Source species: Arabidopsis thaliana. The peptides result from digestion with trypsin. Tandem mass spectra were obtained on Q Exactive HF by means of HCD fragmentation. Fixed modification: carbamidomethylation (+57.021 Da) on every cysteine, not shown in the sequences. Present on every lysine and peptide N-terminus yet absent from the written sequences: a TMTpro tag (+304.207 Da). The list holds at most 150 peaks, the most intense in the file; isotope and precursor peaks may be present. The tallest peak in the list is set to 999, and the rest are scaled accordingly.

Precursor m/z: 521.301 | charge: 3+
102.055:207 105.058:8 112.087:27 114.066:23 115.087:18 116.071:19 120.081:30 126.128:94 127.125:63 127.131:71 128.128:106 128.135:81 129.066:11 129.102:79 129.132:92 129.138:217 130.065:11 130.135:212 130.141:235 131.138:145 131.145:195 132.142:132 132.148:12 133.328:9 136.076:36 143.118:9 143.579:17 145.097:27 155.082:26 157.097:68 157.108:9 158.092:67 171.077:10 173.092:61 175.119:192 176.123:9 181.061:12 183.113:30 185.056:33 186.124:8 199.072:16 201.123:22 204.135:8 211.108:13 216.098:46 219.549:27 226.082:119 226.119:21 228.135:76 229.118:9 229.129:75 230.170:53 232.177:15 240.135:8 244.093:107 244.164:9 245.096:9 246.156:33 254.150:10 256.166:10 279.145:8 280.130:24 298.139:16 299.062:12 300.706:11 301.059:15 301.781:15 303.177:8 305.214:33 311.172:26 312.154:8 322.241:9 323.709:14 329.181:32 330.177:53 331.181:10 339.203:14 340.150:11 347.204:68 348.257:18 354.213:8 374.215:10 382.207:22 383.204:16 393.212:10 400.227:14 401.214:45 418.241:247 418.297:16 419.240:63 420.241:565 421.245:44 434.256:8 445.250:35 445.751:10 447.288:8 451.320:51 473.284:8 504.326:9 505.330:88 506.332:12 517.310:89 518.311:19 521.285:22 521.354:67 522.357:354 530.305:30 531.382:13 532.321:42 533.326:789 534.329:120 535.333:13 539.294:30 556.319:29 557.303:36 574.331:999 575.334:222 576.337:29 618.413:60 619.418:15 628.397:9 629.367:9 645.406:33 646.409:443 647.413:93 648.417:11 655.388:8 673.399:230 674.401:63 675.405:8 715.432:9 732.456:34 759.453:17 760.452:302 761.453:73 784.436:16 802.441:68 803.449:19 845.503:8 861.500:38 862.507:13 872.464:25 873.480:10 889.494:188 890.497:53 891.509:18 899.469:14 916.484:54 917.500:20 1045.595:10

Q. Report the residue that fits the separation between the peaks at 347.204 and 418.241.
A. Subtraction gives 71.037, which matches the residue mass of alanine (A) (71.037).

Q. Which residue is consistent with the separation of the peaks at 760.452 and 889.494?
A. Spacing 129.042 -> glutamate (E), residue mass 129.043.

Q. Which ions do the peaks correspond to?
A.
| m/z | ion |
|---|---|
| 175.119 | y1 +R |
| 246.156 | y2 +A |
| 347.204 | y3 +T |
| 418.241 | y4 +A |
| 517.310 | y5 +V |
| 574.331 | y6 +G |
| 673.399 | y7 +V |
| 802.441 | y8 +E |
| 916.484 | y9 +N |
| 420.241 | b1 +D |
| 533.326 | b2 +L |
| 646.409 | b3 +L |
| 760.452 | b4 +N |
| 889.494 | b5 +E |
| 157.108 | y1-18 |
| 158.092 | y1-17 |
| 229.129 | y2-17 |
| 330.177 | y3-17 |
| 400.227 | y4-18 |
| 401.214 | y4-17 |
| 556.319 | y6-18 |
| 557.303 | y6-17 |
| 655.388 | y7-18 |
| 784.436 | y8-18 |
| 393.212 | y8-17^2 |
| 628.397 | b3-18 |
| 872.464 | b5-17 |
| 505.330 | a2 |
| 618.413 | a3 |
| 732.456 | a4 |
| 861.500 | a5 |
| 129.102 | internal-VG-28 |
| 145.097 | internal-AT-28 |
| 155.082 | internal-AT-18 |
| 157.097 | internal-VG |
| 173.092 | internal-AT |
| 201.123 | internal-EV-28 |
| 211.108 | internal-EV-18 |
| 216.098 | internal-NE-28 |
| 226.082 | internal-NE-18 |
| 228.135 | internal-LN |
| 229.118 | internal-EV |
| 244.093 | internal-NE |
| 256.166 | internal-VGV |
| 329.181 | internal-GVAT |
| 102.055 | immonium E |
| 112.087 | immonium R-17 |
| 305.214 | whole tag |
| 126.128 | reporter |
| 127.125 | reporter |
| 127.131 | reporter |
| 128.128 | reporter |
| 128.135 | reporter |
| 129.132 | reporter |
| 129.138 | reporter |
| 130.135 | reporter |
| 130.141 | reporter |
| 131.138 | reporter |
| 131.145 | reporter |
| 132.142 | reporter |
| 132.148 | reporter |
| 176.123 | y1 isotope |
| 245.096 | internal-NE isotope |
| 331.181 | y3-17 isotope |
| 419.240 | y4 isotope |
| 421.245 | b1 isotope |
| 506.332 | a2 isotope |
| 518.311 | y5 isotope |
| 534.329 | b2 isotope |
| 535.333 | b2 2nd isotope |
| 575.334 | y6 isotope |
| 576.337 | y6 2nd isotope |
| 619.418 | a3 isotope |
| 647.413 | b3 isotope |
| 648.417 | b3 2nd isotope |
| 674.401 | y7 isotope |
| 675.405 | y7 2nd isotope |
| 761.453 | b4 isotope |
| 803.449 | y8 isotope |
| 862.507 | a5 isotope |
| 890.497 | b5 isotope |

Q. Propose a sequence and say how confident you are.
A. DLLNEVGVATAR (near certain)

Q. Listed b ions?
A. b1, b2, b3, b4 and b5.

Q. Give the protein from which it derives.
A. Chaperone protein ClpB1 (CLPB1, P42730), residues 125 to 136; the same sequence is also encoded elsewhere (other genes: 1).

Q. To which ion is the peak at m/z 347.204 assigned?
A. m/z 347.204 = y3; the last 3 residues (TAR), charge 1+.

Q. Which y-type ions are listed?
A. y1, y2, y3, y4, y5, y6, y7, y8 and y9.